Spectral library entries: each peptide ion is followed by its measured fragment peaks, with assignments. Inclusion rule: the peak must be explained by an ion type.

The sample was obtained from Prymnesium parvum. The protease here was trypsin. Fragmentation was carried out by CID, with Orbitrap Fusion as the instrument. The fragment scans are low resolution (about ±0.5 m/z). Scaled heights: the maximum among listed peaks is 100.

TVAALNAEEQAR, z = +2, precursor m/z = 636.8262
201.1 12 b2
246.1 8 y2
272.1 21 b3
315.3 5 a4
343.1 21 b4
357.2 5 y3-NH3
374.2 16 y3
438.3 26 b5-H2O
456.2 20 b5
503.2 33 y4
536.8 44 y10²⁺
552.3 5 b6-H2O
553.3 10 b6-NH3
570.3 10 b6
614.3 11 y5-H2O
624.4 19 b7-NH3
627.9 53 precursor-H2O²⁺
632.4 28 y5
703.4 45 y6
752.5 5 b8-H2O
770.4 7 b8
800.4 6 y7-NH3
817.4 100 y7
899.5 5 b9
930.5 36 y8
1001.5 36 y9
1027.6 10 b10
1072.5 45 y10
1098.5 7 b11
ID confidence: 99%

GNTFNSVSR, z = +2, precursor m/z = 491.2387
155.1 2 b2-NH3
172.2 4 b2
244.1 5 y2-H2O
262.2 9 y2
273.1 8 b3
361.2 3 y3
402.2 4 b4-H2O
420.2 5 b4
448.2 7 y4
449.3 2 y4 M+1
482.3 100 precursor-H2O²⁺
562.3 12 y5
563.3 3 y5 M+1
703.3 2 b7-NH3
709.4 10 y6
710.3 6 y6 M+1
720.4 3 b7
810.4 6 y7
ID confidence: 99%